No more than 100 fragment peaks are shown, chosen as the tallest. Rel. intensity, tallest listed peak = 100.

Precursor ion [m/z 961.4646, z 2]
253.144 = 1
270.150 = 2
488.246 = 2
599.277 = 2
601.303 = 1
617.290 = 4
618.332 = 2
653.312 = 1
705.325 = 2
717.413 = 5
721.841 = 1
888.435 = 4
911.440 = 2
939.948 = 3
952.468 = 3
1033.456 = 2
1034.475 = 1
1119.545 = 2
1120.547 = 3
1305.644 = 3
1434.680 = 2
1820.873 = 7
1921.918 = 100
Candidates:
- TPAFAESVTEGDVRWEK (probable)
PTMs: none | Monoisotopic mass: 1920.9218 Da | Matched intensity: 91% | Bond coverage: 7 of 16 | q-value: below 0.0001 | Source protein: Dihydrolipoyllysine-residue succinyltransferase component of 2-oxoglutarate dehydrogenase complex, mitochondrial (DLST, P11179) | Location: 76-92 | Species: Bos taurus | Measured neutral mass: 1920.915 Da
Peak annotations: b3 = 270.15, b5 = 488.25, b6-H2O = 599.28, y4-NH3 = 601.30, b6 = 617.29, y4 = 618.33, y11^2 = 653.31, y5 = 717.41, b14-H2O^2 = 721.84, prec-H2O^2 = 952.47, y9 = 1119.55, y9 M+1 = 1120.55, y11 = 1305.64, y12 = 1434.68, y16 = 1820.87, prec = 1921.92

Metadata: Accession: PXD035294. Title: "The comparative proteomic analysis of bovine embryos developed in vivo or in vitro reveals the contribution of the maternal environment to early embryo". The sample derives from Bos taurus. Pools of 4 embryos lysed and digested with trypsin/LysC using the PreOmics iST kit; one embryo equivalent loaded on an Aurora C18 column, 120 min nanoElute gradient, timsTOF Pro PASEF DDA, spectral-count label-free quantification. The sample: material: pool of 4 embryos; time: 8-12 cell stage. The proteins were cleaved with trypsin. The instrument used was timsTOF.